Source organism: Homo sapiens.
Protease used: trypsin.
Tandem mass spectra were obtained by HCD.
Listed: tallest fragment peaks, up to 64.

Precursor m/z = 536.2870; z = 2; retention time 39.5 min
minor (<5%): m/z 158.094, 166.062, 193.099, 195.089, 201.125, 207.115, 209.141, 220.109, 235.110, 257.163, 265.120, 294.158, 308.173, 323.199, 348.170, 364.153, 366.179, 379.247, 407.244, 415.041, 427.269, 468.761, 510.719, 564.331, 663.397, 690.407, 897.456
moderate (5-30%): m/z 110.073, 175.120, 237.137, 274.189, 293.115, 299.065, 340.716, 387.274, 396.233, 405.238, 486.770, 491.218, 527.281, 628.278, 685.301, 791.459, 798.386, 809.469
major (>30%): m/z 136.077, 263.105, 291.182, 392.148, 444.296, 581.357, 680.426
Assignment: [+42.0106]-GYEVHGIVR, secure, 99%
Modified residues: acetylation on the N-terminus | Formula: C48H74N14O14 | Calculated monoisotopic mass: 1070.5509 Da | Mass error: +8.0 ppm | Protein's organism: Homo sapiens | Order not shown by the fragments: none
Peak annotations: 175.120 (y1), 274.189 (y2), 387.274 (y3), 444.296 (y4), 581.357 (y5), 291.182 (y5++), 680.426 (y6), 340.716 (y6++), 809.469 (y7), 405.238 (y7++), 486.770 (y8++), 263.105 (b2), 392.148 (b3), 491.218 (b4), 628.278 (b5), 685.301 (b6), 798.386 (b7), 897.456 (b8), 158.094 (y1-NH3), 257.163 (y2-NH3), 427.269 (y4-NH3), 564.331 (y5-NH3), 663.397 (y6-NH3), 791.459 (y7-H2O), 396.233 (y7-H2O++), 235.110 (a2), 364.153 (a3), 527.281 (precursor-H2O++), 195.089 (int. HG), 209.141 (int. VH-CO), 237.137 (int. VH), 265.120 (int. YE-CO), 293.115 (int. YE), 294.158 (int. VHG), 308.173 (int. HGI), 348.170 (int. EVH-H2O), 366.179 (int. EVH), 407.244 (int. VHGI), 110.073 (Imm-H), 136.077 (Imm-Y)